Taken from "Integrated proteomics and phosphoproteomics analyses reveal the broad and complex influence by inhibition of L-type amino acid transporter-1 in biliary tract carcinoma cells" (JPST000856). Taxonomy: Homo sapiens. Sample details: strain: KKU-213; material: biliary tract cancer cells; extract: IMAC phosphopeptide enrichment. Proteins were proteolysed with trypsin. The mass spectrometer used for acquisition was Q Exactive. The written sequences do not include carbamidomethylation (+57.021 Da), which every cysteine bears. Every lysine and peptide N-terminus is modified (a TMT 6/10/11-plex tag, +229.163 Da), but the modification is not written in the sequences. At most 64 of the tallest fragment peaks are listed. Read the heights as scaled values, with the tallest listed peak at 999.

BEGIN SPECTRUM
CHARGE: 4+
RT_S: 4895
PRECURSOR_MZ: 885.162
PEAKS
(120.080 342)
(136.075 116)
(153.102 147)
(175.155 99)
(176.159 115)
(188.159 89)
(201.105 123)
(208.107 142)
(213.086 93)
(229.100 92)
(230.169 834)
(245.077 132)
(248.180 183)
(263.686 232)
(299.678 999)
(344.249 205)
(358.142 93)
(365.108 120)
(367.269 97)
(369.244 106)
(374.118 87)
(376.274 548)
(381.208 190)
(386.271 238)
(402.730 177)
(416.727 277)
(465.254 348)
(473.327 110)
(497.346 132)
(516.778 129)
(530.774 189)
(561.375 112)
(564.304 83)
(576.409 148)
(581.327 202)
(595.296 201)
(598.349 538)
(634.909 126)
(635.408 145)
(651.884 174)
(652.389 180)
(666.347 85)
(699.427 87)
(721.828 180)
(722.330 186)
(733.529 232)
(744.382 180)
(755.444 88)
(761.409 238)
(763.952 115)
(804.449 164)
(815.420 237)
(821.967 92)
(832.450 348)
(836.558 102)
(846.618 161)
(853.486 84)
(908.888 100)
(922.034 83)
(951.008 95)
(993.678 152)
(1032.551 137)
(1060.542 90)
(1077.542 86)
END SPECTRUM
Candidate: RPDYAPMES[Phospho]S[Phospho]DEEDEEFQFIKK
Match probability: 99%
Modifications: phosphorylation on S9 and phosphorylation on S10
Chemical formula: C141[13C]12H234N31[15N]3O55P2S
Calculated mass: 3536.6068 Da
Share of listed intensity explained: 71%
Bonds covered: 15 of 21
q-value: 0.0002
From protein: Microfibrillar-associated protein 1 (MFAP1, P55081)
Measured neutral mass: 3536.619 Da
Order not fixed by the main ion series: P2-D3, S9-D14
Explained peaks:
* 376.274 = y1
* 733.529 = y2
* 367.269 = y2 2+
* 846.618 = y3
* 993.678 = y4
* 497.346 = y4 2+
* 561.375 = y5 2+
* 634.909 = y6 2+
* 699.427 = y7 2+
* 763.952 = y8 2+
* 386.271 = b1
* 598.349 = b3
* 299.678 = b3 2+
* 761.409 = b4
* 381.208 = b4 2+
* 832.450 = b5
* 416.727 = b5 2+
* 465.254 = b6 2+
* 1060.542 = b7
* 530.774 = b7 2+
* 595.296 = b8 2+
* 755.444 = y8-NH3 2+
* 581.327 = b3-NH3
* 744.382 = b4-NH3
* 815.420 = b5-NH3
* 804.449 = a5
* 1032.551 = a7
* 201.105 = int PM-CO
* 213.086 = int PD
* 229.100 = int PM
* 245.077 = int DE
* 358.142 = int PME
* 374.118 = int DEE
* 120.080 = Imm-F
* 136.075 = Imm-Y
* 230.169 = whole tag
* 635.408 = y6 2+ iso1